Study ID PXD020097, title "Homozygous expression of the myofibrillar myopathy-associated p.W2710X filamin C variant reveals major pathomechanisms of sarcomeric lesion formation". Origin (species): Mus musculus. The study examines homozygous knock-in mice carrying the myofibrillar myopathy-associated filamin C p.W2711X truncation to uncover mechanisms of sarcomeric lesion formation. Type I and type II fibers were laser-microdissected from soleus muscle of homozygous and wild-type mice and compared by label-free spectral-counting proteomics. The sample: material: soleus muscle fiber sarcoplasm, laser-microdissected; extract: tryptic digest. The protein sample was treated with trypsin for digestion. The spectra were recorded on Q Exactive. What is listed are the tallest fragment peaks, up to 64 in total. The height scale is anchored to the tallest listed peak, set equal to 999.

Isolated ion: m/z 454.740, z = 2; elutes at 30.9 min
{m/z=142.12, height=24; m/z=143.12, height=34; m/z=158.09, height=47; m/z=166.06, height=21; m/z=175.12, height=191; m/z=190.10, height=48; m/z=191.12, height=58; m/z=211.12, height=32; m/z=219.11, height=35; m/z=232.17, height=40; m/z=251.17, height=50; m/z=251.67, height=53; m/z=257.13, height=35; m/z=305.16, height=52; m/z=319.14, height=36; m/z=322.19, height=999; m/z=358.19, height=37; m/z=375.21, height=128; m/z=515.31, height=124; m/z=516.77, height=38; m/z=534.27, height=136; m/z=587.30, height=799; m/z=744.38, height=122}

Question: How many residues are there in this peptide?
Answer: Its length is 7 residues.

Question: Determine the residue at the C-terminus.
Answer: Arginine, i.e. R.

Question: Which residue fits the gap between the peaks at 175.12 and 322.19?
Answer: That is a gap of 147.07, so it matches phenylalanine (F) (residue mass 147.07).

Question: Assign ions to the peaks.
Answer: {"175.12": "y1", "322.19": "y2", "534.27": "y4", "219.11": "b2", "375.21": "b3", "587.30": "b5", "158.09": "y1-NH3", "305.16": "y2-NH3", "744.38": "y6-NH3", "358.19": "b3-NH3", "191.12": "a2"}

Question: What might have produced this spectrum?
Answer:
1. FARPDFR (prob. 98%)

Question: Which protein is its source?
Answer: PRA1 family protein 3 (Arl6ip5, Q8R5J9), residues 21 to 27.

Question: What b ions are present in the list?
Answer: b2, b3 and b5.

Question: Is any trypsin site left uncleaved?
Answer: No site was missed.